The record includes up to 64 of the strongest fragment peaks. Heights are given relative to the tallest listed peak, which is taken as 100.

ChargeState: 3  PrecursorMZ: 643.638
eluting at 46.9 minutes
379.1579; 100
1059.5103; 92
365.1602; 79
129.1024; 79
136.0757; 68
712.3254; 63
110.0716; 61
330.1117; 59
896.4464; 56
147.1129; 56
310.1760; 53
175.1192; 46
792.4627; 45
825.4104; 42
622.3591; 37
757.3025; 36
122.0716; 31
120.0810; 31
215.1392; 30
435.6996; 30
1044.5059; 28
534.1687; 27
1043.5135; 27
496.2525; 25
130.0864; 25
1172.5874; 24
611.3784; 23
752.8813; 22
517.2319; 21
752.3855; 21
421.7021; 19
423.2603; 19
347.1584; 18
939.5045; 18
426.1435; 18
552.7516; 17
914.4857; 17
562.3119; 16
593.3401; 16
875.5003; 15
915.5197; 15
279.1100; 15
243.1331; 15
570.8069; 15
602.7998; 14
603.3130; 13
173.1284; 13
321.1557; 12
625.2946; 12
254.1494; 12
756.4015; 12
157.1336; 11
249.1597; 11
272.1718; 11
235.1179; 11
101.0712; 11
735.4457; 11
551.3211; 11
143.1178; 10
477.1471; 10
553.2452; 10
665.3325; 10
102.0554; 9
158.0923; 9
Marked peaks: y1 = 175.1192 | y4 = 496.2525 | y5 = 625.2946 | y6 = 712.3254 | y7 = 825.4104 | y8 = 896.4464 | y9 = 1059.5103 | y10 = 1172.5874 | y13^2 = 752.3855 | b3 = 426.1435 | b6 = 757.3025 | b6^2 = 379.1579 | b7^2 = 435.6996 | b8^2 = 517.2319 | b9^2 = 552.7516 | y1-17 = 158.0923 | y2-17 = 321.1557 | PH internal = 235.1179 | imm(E) = 102.0554 | imm(H) = 110.0716 | imm(Y) = 136.0757 | y13^2 iso1 = 752.8813
Interpretation: [Formyl]-HEMPPHIYAISESAYR (confidence 0.85) / something else (confidence 0.15)
Modified residues: formylation on the N-terminus | Explained intensity: 44% | Bond coverage: 9 of 15 | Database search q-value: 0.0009

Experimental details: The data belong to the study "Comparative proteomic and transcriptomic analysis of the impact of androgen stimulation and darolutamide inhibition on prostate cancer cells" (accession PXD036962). Taxonomy: Homo sapiens. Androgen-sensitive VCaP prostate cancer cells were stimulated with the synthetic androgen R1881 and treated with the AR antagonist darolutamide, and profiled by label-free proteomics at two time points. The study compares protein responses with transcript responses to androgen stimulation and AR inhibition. Peptides were produced with trypsin as the protease. Fragment spectra were generated by HCD and measured on Q Exactive Plus.